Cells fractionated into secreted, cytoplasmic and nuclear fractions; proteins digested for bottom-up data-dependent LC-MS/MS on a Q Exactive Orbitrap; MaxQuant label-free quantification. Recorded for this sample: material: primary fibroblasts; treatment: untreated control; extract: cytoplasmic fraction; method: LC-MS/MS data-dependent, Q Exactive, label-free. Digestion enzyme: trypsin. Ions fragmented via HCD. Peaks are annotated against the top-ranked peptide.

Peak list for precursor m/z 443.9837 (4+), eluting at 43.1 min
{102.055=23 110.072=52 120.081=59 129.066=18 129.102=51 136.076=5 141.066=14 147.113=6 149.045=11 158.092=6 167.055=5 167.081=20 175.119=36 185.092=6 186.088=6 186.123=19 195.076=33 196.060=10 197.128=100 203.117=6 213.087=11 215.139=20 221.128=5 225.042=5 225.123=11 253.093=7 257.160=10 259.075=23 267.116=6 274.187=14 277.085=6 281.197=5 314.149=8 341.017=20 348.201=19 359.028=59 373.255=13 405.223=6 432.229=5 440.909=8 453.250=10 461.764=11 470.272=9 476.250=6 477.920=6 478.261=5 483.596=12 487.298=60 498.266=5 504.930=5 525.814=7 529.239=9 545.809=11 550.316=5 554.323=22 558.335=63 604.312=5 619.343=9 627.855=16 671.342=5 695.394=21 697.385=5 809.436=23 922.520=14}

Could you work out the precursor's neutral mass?
1771.906 Da; that is (m/z − 1.00728) times 4.

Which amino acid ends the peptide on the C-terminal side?
Arginine, written R.

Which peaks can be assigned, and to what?
102.06 is a1, 110.07 is immonium H, 120.08 is immonium F, 158.09 is y1-NH3, 175.12 is y1, 186.09 is internal AN, 186.12 is internal GK, 215.14 is a2, 225.12 is b2-H2O, 257.16 is y2-NH3, 259.08 is internal EM[Oxidation]-H2O, 274.19 is y2, 277.09 is internal EM[Oxidation], 348.20 is y6 2+, 373.26 is y3, 405.22 is y7 2+, 453.25 is y8-NH3 2+, 461.76 is y8 2+, 470.27 is y4-NH3, 487.30 is y4, 525.81 is y9 2+, 545.81 is y10-NH3 2+, 554.32 is y10 2+, 558.34 is y5, 619.34 is y11-NH3 2+, 627.86 is y11 2+, 695.39 is y6, 809.44 is y7, 922.52 is y8

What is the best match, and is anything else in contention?
ELEM[Oxidation]FGKLNHANVVR (confidence 0.99)

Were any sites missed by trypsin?
The missed-cleavage count is 1, with no cut after K7.

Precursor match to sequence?
We calculate m/z 443.9833, so the error is +1.0 ppm.

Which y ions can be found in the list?
y1, y2, y3, y4, y5, y6, y7, y8, y9, y10 and y11.

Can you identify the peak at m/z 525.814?
That's y9 2+ at m/z 525.814, in other words the last 9 residues (KLNHANVVR), charge 2+.